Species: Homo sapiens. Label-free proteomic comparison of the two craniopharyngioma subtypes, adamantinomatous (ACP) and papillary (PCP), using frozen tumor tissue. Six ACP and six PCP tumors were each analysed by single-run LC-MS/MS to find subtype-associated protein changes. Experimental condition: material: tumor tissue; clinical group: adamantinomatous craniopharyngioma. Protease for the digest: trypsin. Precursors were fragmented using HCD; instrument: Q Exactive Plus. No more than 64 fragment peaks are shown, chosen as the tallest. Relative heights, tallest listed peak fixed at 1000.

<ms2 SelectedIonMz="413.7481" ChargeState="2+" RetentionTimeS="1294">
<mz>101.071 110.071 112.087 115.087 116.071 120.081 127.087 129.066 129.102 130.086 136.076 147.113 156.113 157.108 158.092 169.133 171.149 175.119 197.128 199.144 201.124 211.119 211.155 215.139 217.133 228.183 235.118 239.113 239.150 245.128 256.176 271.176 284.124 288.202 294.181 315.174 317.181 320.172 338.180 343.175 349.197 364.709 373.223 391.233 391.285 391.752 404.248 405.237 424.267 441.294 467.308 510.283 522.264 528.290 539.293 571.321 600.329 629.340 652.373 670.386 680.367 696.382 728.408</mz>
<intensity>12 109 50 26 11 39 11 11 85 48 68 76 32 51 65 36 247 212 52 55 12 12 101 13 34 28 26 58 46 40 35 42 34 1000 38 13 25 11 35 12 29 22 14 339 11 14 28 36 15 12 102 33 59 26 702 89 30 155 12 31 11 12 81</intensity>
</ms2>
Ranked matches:
- RVPADLR	0.80
- RVPADIR	0.15
Measured neutral mass: 825.482 Da
Ion assignments (best match): 175.119 [y1 +R], 288.202 [y2 +L], 571.321 [y5 +PAD], 670.386 [y6 +V], 256.176 [b2 +RV], 424.267 [b4 +PA], 539.293 [b5 +D], 652.373 [b6 +L], 157.108 [y1-18], 158.092 [y1-17], 271.176 [y2-17], 239.150 [b2-17], 522.264 [b5-17], 228.183 [a2], 405.237 [p-17(2+)], 169.133 [int(VP-28)], 197.128 [int(VP)], 284.124 [int(PAD)], 112.087 [Imm-R-17]